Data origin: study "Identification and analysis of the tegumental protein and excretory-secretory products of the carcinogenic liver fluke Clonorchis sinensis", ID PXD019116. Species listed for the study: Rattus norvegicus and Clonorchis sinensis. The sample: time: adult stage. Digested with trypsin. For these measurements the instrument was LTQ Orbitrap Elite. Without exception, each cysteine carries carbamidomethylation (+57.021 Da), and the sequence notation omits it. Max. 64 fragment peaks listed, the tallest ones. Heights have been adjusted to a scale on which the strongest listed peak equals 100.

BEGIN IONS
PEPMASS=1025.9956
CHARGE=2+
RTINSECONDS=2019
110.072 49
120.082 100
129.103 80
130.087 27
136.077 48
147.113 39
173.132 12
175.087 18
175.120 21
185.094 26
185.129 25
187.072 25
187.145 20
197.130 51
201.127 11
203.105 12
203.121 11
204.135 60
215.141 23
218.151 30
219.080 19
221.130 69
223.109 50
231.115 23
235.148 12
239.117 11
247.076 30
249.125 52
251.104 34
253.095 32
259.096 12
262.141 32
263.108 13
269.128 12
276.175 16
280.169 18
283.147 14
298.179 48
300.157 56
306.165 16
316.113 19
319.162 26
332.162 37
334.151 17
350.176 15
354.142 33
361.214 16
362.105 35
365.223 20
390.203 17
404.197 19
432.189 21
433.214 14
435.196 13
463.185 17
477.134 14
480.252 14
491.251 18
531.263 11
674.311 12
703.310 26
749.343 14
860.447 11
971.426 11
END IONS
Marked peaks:
147.11	y1
262.14	y2
361.21	y3
251.10	b2
350.18	b3
703.31	b6
971.43	b9
129.10	y1-H2O
130.09	y1-NH3
332.16	b3-H2O
433.21	b4-H2O
223.11	a2
269.13	internal-PGN
354.14	internal-THD
432.19	internal-PGNY
531.26	internal-PGNYV
110.07	Imm-H
120.08	Imm-F
136.08	Imm-Y
Match: SYVTHDPGNYVFFYVDK
Estimated confidence: low
Other contenders: none
Measured neutral mass: 2049.977 Da